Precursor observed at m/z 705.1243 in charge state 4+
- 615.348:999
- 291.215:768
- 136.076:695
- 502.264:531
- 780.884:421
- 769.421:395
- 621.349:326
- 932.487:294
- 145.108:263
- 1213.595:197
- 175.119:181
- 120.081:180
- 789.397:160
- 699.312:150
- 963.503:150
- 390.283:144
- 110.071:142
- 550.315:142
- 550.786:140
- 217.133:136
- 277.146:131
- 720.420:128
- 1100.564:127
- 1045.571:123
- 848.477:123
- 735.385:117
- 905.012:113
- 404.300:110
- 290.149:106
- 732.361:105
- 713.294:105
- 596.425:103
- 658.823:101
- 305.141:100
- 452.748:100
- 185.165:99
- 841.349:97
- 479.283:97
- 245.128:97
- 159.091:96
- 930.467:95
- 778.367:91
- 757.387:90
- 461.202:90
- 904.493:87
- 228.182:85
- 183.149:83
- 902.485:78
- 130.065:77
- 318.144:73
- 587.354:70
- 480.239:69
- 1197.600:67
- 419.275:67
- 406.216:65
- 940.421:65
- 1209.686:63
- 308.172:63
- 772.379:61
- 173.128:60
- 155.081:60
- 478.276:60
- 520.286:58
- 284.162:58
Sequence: [+144.1021]-VEEIPGYIVIPFTDHDQVAC[+57.0215]VK[+144.1021] (confidence 99%)
Formula: C123[13C]6H201N29[15N]2O37S
Calculated monoisotopic mass: 2816.4662 Da
Error: +0.7 ppm
Matched intensity: 68%
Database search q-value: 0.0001
Protein match: Calcium-binding tyrosine phosphorylation-regulated protein (Cabyr, Q9D424)
Position in protein: 298-319
Observed mass: 2816.468 Da
Peak identities: {"110.071": "imm(H)", "120.081": "imm(F)", "136.076": "imm(Y)", "145.108": "intact tag", "155.081": "int. PG", "217.133": "int. PF-CO", "245.128": "int. PF", "291.215": "y1", "318.144": "int. PGY", "390.283": "y2", "461.202": "int. PFTD", "502.264": "b3", "550.315": "y3", "550.786": "y8++", "587.354": "a4", "615.348": "b4", "621.349": "y4", "658.823": "y10++", "713.294": "int. PFTDHD", "720.420": "y5", "732.361": "y11++", "769.421": "b6", "780.884": "y12++", "848.477": "y6", "904.493": "a7", "932.487": "b7", "963.503": "y7", "1045.571": "b8", "1100.564": "y8"}

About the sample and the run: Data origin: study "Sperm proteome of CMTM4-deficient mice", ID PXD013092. Sampled organism(s): Mus musculus. Recorded for this sample: material: sperm; itraq mix: Cmtm4 knockout and wild type. The proteins underwent trypsin digestion. Tandem mass spectra were obtained on Q Exactive.